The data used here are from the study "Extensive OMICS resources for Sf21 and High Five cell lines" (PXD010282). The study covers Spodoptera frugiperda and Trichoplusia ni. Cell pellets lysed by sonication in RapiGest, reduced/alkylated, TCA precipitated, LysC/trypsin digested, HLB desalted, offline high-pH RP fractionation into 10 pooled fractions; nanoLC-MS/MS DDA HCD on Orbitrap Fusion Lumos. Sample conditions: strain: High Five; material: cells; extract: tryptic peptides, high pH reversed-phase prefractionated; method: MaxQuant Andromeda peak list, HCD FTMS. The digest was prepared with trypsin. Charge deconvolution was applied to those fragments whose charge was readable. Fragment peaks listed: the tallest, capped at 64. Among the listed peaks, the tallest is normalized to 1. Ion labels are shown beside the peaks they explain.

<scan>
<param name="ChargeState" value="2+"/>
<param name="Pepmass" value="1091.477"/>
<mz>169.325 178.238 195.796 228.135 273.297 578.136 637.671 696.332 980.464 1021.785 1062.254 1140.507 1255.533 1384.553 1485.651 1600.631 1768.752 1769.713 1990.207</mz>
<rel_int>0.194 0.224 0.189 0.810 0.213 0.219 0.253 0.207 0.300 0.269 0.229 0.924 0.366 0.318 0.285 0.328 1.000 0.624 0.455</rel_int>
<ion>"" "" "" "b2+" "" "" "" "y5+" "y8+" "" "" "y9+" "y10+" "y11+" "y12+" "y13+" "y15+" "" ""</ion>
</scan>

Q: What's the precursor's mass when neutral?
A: Multiplying (m/z − 1.00728) by 2 gives a neutral mass of 2180.939 Da.

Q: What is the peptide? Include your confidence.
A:
1. VQWPADTEDC(cam)GQVMFGWR: 99%

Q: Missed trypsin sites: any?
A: None present.

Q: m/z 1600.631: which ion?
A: The ion observed at m/z 1600.631 is y13+. It represents the last 13 residues (DTEDCGQVMFGWR), charge 1+.